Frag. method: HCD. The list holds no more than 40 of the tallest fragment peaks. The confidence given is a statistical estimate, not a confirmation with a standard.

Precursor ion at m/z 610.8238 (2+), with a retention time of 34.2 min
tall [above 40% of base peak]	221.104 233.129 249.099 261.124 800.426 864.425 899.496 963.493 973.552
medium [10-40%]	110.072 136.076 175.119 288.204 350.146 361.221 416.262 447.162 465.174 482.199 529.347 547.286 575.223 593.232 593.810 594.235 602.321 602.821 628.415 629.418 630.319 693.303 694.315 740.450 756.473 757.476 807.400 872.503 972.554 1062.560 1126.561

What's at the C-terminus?
The residue is arginine (R).

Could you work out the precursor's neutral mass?
M = (m/z − 1.00728) × 2 = 1219.633 Da.

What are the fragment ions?
  249.099 b2
  221.104 a2
  529.347 y4
  416.262 y3
  175.119 y1
  350.146 b3
  628.415 y5
  593.232 b5
  465.174 b4
  756.473 y6
  288.204 y2
  110.072 imm H
  447.162 b4-H2O
  575.223 b5-H2O
  972.554 y8
  482.199 internal-HTDQ

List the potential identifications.
(pyro)-QHTDQVIQLR (confidence 0.99)

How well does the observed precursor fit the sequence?
Against the calculated m/z of 610.8227, the error is +1.7 ppm.

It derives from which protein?
Cytochrome P450 4A11 (CYP4A11, Q02928), residues 261 to 270; the same sequence is also encoded elsewhere (other genes: 1).

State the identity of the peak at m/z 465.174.
At m/z 465.174: b4, corresponding to the first 4 residues (QHTD), charge 1+.